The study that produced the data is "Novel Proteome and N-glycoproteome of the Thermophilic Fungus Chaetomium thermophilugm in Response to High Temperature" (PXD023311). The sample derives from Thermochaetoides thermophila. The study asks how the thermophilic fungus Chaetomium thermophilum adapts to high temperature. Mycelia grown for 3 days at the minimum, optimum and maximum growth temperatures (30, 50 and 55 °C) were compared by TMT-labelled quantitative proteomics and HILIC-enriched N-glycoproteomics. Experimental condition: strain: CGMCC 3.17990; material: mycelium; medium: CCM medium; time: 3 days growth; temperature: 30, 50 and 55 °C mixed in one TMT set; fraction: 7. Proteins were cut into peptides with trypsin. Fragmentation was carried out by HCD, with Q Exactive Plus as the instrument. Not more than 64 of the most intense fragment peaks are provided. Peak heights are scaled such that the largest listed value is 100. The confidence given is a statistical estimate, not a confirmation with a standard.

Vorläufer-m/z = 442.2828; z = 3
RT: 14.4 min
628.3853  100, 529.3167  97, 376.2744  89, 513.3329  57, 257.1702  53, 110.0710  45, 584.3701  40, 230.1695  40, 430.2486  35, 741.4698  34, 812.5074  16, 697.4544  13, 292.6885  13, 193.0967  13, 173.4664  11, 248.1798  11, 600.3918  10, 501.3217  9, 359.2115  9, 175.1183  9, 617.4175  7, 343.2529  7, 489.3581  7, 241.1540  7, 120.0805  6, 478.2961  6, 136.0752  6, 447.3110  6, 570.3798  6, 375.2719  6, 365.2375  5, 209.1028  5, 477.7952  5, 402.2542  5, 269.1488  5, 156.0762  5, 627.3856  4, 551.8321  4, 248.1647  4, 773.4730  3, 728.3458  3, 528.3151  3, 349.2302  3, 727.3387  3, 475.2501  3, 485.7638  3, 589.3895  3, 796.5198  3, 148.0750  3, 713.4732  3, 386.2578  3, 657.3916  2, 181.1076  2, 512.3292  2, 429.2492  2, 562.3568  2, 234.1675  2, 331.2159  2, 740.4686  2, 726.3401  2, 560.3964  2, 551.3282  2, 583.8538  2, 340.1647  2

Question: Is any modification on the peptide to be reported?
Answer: Yes, the peptide bears a TMT 6/10/11-plex tag on the N-terminus and a TMT 6/10/11-plex tag on K8.

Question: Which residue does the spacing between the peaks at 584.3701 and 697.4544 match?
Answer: Taking the difference yields 113.0843, in agreement with leucine or isoleucine (L/I), residue mass 113.0841.

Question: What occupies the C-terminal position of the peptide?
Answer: That is lysine (K).

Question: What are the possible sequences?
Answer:
1) (+229.16)-EAVVLAHK(+229.16) (0.99)

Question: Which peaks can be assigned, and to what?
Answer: H immonium at 110.07; AH-CO internal at 181.11; AH internal at 209.10; cleaved tag at 230.17; y2 2+ at 257.17; y3 2+ at 292.69; a1 at 331.22; y4 2+ at 349.23; b1 at 359.21; y1 at 376.27; a2 at 402.25; b2 at 430.25; a3 at 501.32; y2 at 513.33; b3 at 529.32; y3 at 584.37; a4 at 600.39; b4 at 628.39; y4 at 697.45; a5 at 713.47; b5 at 741.47; y5 at 796.52; b6 at 812.51